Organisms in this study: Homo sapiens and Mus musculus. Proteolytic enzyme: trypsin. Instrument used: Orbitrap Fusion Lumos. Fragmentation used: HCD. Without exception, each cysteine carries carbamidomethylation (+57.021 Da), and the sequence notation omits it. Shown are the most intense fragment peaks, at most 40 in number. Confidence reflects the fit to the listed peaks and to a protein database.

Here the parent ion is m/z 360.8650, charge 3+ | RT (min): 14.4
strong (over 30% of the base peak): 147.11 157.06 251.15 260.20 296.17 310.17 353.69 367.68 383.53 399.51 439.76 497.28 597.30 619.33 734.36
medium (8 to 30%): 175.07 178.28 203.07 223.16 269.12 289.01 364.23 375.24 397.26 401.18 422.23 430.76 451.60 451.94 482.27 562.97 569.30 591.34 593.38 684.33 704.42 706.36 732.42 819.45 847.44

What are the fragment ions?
[(147.11, "y1"), (260.20, "y2"), (397.26, "y3"), (593.38, "y5"), (375.24, "y6(2+)"), (439.76, "y7(2+)"), (497.28, "y8(2+)"), (203.07, "b2"), (684.33, "b6"), (430.76, "y7-H2O(2+)"), (175.07, "a2"), (401.18, "internal DER"), (482.27, "internal ERPV")]

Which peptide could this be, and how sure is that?
SDERPVHIK (prob. 99%)

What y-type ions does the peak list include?
y1, y2, y3, y5, y6, y7 and y8.

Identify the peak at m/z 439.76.
Peak m/z 439.76 -> y7(2+): the last 7 residues (ERPVHIK), charge 2+.

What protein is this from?
E3 ubiquitin-protein ligase TRIM33 (TRIM33, Q9UPN9, Homo sapiens), residues 1119 to 1127; number of other genes with the same peptide: 1.